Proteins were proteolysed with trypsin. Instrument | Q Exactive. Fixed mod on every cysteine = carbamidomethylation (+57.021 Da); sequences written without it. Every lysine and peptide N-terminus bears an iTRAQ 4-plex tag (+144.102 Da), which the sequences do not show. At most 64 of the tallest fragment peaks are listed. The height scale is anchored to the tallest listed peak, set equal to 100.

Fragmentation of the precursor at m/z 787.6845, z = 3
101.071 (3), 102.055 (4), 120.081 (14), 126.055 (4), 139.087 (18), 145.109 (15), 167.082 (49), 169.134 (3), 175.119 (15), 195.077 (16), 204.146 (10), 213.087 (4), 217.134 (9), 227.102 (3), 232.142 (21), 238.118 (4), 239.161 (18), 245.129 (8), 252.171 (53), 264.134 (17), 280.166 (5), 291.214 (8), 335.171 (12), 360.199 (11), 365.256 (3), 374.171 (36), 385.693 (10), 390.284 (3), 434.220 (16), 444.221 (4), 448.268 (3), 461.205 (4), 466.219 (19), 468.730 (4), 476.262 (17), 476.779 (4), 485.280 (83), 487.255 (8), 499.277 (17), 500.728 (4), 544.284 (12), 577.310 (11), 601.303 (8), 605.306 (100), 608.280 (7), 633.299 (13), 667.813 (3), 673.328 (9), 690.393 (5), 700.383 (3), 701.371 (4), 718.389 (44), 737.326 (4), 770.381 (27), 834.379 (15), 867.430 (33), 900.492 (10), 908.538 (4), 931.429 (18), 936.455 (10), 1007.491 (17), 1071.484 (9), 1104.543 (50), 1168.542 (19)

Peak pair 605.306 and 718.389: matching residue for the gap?
The residue matching the gap of 113.083 is leucine or isoleucine (L/I), residue mass 113.084.

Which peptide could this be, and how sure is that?
1. SPFEIIS(ph)PPAS(ph)PPEM(ox)TGQR [high, 99%]

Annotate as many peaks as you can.
m/z 101.07: imm. Q
m/z 102.06: imm. E
m/z 120.08: imm. F
m/z 145.11: tag ion
m/z 175.12: y1
m/z 204.15: a1
m/z 232.14: b1
m/z 360.20: y3
m/z 374.17: int(PFE)
m/z 434.22: y8-CH4SO++
m/z 444.22: y4-NH3
m/z 448.27: a3
m/z 466.22: y8++
m/z 476.26: b3
m/z 487.26: int(PFEI)
m/z 500.73: y9-H3PO4++
m/z 544.28: y5-CH4SO
m/z 577.31: a4
m/z 605.31: b4
m/z 608.28: y5
m/z 633.30: y12-H3PO4++
m/z 673.33: y6-CH4SO
m/z 690.39: a5
m/z 700.38: b5-H2O
m/z 718.39: b5
m/z 737.33: y6
m/z 770.38: y7-CH4SO
m/z 834.38: y7
m/z 867.43: y8-CH4SO
m/z 900.49: b7-H3PO4
m/z 931.43: y8
m/z 1071.48: y10-H3PO4
m/z 1168.54: y11-H3PO4

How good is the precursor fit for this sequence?
Expected m/z 787.6834; deviation +1.4 ppm.

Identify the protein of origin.
Microtubule-associated protein 1A (Map1a, Q9QYR6), residues 1762 to 1780.

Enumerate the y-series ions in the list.
y1, y3, y5, y6, y7 and y8.